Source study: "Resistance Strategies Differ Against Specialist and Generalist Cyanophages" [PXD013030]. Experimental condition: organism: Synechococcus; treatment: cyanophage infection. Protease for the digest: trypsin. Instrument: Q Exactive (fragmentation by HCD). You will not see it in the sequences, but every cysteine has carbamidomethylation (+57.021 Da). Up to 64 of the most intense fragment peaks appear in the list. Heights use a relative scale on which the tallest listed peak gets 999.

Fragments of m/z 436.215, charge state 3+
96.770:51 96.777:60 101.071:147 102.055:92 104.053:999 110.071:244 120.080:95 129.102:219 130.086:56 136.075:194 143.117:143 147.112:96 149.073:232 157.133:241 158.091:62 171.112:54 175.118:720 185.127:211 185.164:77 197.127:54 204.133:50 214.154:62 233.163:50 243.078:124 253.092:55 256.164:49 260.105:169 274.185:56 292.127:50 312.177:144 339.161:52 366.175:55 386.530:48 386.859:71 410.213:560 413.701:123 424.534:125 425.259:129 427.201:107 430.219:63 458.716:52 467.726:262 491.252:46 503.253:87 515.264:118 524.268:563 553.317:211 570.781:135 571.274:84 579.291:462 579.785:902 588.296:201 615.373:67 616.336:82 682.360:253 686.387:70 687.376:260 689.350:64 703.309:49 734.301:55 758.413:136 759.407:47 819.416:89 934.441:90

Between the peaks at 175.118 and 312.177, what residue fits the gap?
The residue mass of histidine (H) is 137.059, which matches the gap of 137.059.

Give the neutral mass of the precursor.
Neutral mass = 3 × (m/z − 1.00728) = 1305.623 Da.

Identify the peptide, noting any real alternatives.
MQLDHEQLHR, 99%

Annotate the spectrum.
175.12  y1 +R
312.18  y2 +H
425.26  y3 +L
553.32  y4 +Q
682.36  y5 +E
819.42  y6 +H
410.21  y6^2+
934.44  y7 +D
467.73  y7^2+
524.27  y8^2+ +L
588.30  y9^2+ +Q
260.11  b2 +MQ
158.09  y1-17
458.72  y7-18^2+
515.26  y8-18^2+
579.29  y9-18^2+
579.79  y9-17^2+
243.08  b2-17
253.09  DH internal
366.18  LDH internal
101.07  imm Q
102.06  imm E
104.05  imm M
110.07  imm H

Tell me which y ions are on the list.
y1, y2, y3, y4, y5, y6, y7, y8 and y9.

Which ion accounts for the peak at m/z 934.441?
The peak at m/z 934.441 is the ion y7, which here means the last 7 residues (DHEQLHR), charge 1+.

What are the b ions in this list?
b2.

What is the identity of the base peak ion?
m/z 104.053 is imm M: the immonium ion of methionine.